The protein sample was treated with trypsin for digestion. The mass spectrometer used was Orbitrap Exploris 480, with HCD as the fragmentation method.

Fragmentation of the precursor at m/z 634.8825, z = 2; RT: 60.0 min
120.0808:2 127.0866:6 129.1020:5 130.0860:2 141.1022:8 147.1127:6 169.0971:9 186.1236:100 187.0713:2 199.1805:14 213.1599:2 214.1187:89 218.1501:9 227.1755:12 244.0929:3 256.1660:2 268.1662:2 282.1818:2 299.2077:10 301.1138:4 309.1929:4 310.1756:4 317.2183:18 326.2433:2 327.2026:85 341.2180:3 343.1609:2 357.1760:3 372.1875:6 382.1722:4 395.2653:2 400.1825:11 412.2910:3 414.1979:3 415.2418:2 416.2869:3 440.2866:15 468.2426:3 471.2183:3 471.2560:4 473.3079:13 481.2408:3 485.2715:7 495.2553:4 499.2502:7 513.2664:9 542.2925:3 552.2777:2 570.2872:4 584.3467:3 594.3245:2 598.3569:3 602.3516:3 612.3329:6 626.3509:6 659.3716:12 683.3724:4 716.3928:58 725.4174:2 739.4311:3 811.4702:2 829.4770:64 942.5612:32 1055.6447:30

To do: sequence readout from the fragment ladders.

Precursor at m/z 634.8825 and 2+, hence neutral mass 1267.750 Da.

Here is the y series, read from the C-terminus and starting from water plus a proton (19.018):
y1 147.1127: +128.0949 = K
y2 218.1501: +71.0374 = A
y3 317.2183: +99.0682 = V
y4 416.2869: +99.0686 = V
y5 473.3079: +57.0210 = G
y6 602.3516: +129.0437 = E
y7 659.3716: +57.0200 = G
y8 716.3928: +57.0212 = G
y9 829.4770: +113.0842 = L/I
y10 942.5612: +113.0842 = L/I
y11 1055.6447: +113.0835 = L/I
Step from the final y ion to the whole peptide (MH+): 213.11 = a gap that fits G + R, or N + V (order open)

b ions, from the N-terminus, starting at a proton (1.007):
b2 214.1187: +213.1114 = a gap that fits G + R, or N + V (order open)
b3 327.2026: +113.0839 = L/I
b4 440.2866: +113.0840 = L/I

Putting the steps together: (213.1114 Da)LLLGGEGVVAK. This is not a full sequence. Any L could be I.

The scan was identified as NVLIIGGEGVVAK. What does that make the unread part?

The gap of 213.1114 is NV, calculated 213.111.
The whole peptide comes to 1267.750 Da, against 1267.750 measured.

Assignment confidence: firm, 99%
Annotation: y1-H2O 129.10 | y1-NH3 130.09 | y1 147.11 | a2 186.12 | int(GE) 187.07 | int(LI-CO) 199.18 | int(VL) 213.16 | b2 214.12 | y2 218.15 | int(LI) 227.18 | int(GGE) 244.09 | int(GVV) 256.17 | a3 299.21 | int(GGEG) 301.11 | b3-H2O 309.19 | b3-NH3 310.18 | y3 317.22 | int(VLI) 326.24 | b3 327.20 | int(IIGG) 341.22 | int(GEGV) 343.16 | int(IGGE) 357.18 | a4 412.29 | y9++ 415.24 | y4 416.29 | b4 440.29 | y5 473.31 | y6 602.35 | y7 659.37 | y8 716.39 | y9-H2O 811.47 | y9 829.48 | y10 942.56 | y11 1055.64